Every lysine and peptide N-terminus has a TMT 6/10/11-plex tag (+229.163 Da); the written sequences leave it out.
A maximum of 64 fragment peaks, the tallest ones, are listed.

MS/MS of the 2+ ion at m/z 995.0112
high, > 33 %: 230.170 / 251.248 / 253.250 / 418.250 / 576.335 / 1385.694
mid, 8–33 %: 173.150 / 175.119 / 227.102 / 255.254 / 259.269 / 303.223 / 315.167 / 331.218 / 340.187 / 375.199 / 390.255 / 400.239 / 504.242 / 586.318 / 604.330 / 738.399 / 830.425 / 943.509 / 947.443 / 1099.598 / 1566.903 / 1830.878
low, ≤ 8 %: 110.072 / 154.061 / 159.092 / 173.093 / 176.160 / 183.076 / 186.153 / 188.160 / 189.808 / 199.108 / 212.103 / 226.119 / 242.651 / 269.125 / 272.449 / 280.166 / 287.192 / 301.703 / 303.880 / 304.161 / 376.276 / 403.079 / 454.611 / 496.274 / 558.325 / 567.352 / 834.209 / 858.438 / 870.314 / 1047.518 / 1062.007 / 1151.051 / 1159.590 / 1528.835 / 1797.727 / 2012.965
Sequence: TSWPELVGVSAEEAER, 0.99
Chemical formula: C84[13C]4H138N21[15N]O30
Theoretical neutral mass: 1988.0054 Da
Error: +1.2 ppm
Explained intensity: 54%
Cleavages seen: 11 of 15
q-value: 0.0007
Species: Pisum sativum
Measured neutral mass: 1988.008 Da
Peaks accounted for:
418.25: b_2
230.17: whole tag
576.34: a_3
1385.69: y_13
331.22: b_1
175.12: y_1
390.26: a_2
830.43: b_5
340.19: internal PEL
303.22: a_1
400.24: b_2-H2O
227.10: internal PE
947.44: y_9
943.51: b_6
604.33: b_3
375.20: y_3
504.24: y_4
315.17: internal GVSA
1099.60: b_8
586.32: b_3-H2O
1159.59: y_11
199.11: internal PE-CO
496.27: internal PELVG
159.09: W immonium
304.16: y_2

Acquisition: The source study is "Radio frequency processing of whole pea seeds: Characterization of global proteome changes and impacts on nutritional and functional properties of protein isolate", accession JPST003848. Species sampled: Lathyrus oleraceus subsp. oleraceus. Sample details: material: seed protein isolate. Cleavage enzyme: trypsin. Acquired on Q Exactive.